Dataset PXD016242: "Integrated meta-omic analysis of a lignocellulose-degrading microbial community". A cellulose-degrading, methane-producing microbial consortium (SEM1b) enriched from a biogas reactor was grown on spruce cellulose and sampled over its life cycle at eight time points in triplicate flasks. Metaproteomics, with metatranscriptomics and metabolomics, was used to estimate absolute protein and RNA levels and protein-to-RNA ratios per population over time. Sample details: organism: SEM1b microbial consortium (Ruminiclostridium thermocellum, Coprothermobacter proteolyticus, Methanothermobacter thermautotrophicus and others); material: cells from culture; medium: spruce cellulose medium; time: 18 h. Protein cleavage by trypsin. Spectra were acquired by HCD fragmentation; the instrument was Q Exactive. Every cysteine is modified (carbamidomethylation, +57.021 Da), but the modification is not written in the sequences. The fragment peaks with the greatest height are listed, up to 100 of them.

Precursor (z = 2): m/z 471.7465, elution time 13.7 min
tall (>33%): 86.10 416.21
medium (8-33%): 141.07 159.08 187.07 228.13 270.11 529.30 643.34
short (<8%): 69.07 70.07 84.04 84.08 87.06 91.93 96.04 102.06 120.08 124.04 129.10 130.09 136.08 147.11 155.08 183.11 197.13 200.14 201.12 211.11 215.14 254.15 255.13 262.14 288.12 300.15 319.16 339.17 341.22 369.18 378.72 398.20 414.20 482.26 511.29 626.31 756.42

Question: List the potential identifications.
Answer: GEINIPGDK 99%

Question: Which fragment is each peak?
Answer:
mz,ion
147.11,y1
262.14,y2
319.16,y3
416.21,y4
529.30,y5
643.34,y6
756.42,y7
378.72,y7(2+)
187.07,b2
300.15,b3
414.20,b4
129.10,y1-H2O
130.09,y1-NH3
398.20,y4-H2O
511.29,y5-H2O
626.31,y6-NH3
159.08,a2
155.08,int(PG)
200.14,int(IN-CO)
228.13,int(IN)
270.11,int(PGD)
341.22,int(INI)
70.07,immonium P
84.04,immonium E-H2O
84.08,immonium K-NH3
86.10,immonium L/I
87.06,immonium N
102.06,immonium E

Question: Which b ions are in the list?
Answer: b2, b3 and b4.